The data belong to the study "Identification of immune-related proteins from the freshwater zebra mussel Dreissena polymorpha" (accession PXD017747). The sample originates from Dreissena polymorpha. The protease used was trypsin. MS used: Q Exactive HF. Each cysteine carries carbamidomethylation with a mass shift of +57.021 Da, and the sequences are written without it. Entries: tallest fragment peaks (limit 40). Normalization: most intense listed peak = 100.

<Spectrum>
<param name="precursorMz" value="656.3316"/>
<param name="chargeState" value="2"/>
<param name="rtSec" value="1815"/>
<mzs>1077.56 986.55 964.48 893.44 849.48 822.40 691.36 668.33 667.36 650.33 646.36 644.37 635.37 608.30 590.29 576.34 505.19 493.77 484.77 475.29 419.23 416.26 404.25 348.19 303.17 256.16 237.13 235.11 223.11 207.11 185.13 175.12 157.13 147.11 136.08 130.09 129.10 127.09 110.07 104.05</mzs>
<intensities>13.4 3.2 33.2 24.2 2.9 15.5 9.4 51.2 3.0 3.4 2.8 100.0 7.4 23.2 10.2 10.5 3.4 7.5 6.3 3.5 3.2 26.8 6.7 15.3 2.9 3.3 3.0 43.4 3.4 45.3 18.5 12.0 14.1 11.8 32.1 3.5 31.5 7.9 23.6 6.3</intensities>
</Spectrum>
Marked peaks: a2+ 207.11, b2+ 235.11, y9+ 964.48, imm(Y) 136.08, y1-H2O+ 129.10, y8+ 893.44, IA internal 185.13, y7+ 822.40, b3+ 348.19, IA-CO internal 157.13, y10+ 1077.56, y1+ 147.11, y5+ 576.34, y6+ 691.36, y3+ 404.25, imm(M) 104.05, y4+ 475.29, y1-NH3+ 130.09, IAA internal 256.16, b4+ 419.23
Peptide: AYIAAMDTAKEK (prob. 99%)
Elemental formula: C57H94N14O19S; Error: -4.1 ppm; Matched intensity: 53%; Source protein: 14-3-3 domain-containing protein (DPMN_189858, A0A9D4IB75); Species: Dreissena polymorpha; Observed mass: 1310.649 Da